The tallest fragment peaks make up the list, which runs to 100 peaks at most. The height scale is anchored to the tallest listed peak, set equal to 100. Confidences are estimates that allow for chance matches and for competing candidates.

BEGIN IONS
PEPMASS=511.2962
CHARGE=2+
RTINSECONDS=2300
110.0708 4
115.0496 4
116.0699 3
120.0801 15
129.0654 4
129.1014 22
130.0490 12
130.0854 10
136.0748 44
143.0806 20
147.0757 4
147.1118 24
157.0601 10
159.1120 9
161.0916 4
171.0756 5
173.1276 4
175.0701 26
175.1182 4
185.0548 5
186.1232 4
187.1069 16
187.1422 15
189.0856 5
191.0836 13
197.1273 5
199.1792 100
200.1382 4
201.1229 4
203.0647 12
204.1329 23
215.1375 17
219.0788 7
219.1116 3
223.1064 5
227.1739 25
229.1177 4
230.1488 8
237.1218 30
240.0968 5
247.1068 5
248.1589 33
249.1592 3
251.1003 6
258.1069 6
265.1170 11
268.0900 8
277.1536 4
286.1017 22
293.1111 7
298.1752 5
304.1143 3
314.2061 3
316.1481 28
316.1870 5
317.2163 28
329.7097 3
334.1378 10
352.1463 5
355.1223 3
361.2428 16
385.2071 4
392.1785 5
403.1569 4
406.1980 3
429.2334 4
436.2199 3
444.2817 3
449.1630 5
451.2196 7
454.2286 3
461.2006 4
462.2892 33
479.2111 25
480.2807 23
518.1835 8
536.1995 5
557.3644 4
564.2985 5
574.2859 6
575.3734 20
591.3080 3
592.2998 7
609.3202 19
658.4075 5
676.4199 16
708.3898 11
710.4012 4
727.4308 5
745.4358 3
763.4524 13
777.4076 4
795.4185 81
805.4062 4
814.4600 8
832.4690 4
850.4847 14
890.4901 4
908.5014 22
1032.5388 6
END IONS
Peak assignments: 147.1118 is y1, 204.1329 is y2, 317.2163 is y3, 480.2807 is y4, 609.3202 is y5, 708.3898 is y6, 795.4185 is y7, 908.5014 is y8, 227.1739 is b2, 314.2061 is b3, 129.1014 is y1-H2O, 130.0854 is y1-NH3, 186.1232 is y2-H2O, 187.1069 is y2-NH3, 591.3080 is y5-H2O, 592.2998 is y5-NH3, 777.4076 is y7-H2O, 890.4901 is y8-H2O, 199.1792 is a2, 316.1481 is internal SVE, 392.1785 is internal VEY, 406.1980 is internal EYL, 429.2334 is internal LSVE, 479.2111 is internal SVEY, 136.0748 is immonium Y
Ranking:
* ILSVEYLGK, 99%
Chemical formula: C48H80N10O14
Cleavages seen: 8 of 8
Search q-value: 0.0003
Residues whose order the peaks leave open: none

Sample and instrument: Digestion: trypsin. Instrument used: Orbitrap Exploris 480. Fragmentation used: HCD.